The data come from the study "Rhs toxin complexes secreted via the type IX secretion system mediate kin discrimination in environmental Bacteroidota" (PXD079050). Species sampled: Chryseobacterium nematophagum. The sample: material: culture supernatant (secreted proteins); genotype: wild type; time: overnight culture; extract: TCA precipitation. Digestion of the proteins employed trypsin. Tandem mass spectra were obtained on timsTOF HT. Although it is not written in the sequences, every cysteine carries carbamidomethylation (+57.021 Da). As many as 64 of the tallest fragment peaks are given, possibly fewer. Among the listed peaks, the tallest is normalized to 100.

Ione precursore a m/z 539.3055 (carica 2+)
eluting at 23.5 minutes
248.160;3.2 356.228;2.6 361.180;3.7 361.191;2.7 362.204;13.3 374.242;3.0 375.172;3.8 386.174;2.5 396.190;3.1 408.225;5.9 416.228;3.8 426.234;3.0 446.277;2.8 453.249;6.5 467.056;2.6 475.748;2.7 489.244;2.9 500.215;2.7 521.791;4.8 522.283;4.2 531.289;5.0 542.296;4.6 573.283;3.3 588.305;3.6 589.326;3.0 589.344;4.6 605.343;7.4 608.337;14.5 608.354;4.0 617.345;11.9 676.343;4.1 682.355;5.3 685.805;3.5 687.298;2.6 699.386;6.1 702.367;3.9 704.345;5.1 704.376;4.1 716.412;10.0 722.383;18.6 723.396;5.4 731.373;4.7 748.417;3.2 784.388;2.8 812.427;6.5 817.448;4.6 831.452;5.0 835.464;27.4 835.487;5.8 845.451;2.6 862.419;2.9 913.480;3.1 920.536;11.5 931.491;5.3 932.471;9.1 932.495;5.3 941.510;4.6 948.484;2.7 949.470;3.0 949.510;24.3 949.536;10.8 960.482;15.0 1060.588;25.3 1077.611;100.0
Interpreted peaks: {"248.16": "y2", "362.20": "y3", "608.34": "y5", "722.38": "y6", "835.46": "y7", "949.51": "y8", "356.23": "b3", "617.35": "b5", "716.41": "b6", "931.49": "b8", "704.38": "y6-H2O", "817.45": "y7-H2O", "932.50": "y8-NH3", "453.25": "b4-NH3", "699.39": "b6-NH3", "812.43": "b7-H2O", "913.48": "b8-H2O", "589.34": "a5", "1077.61": "precursor", "489.24": "int. NLNF"}
Plausible peptides:
1) KNLNFVNTK (prob. 0.99)
PTMs: none | Chemical formula: C48H80N14O14 | Calculated mass: 1076.5978 Da | Precursor error: -1.3 ppm | Share of listed intensity explained: 55% | Backbone bonds with an ion: 8 of 8 | Cleavage: one end was not made by the enzyme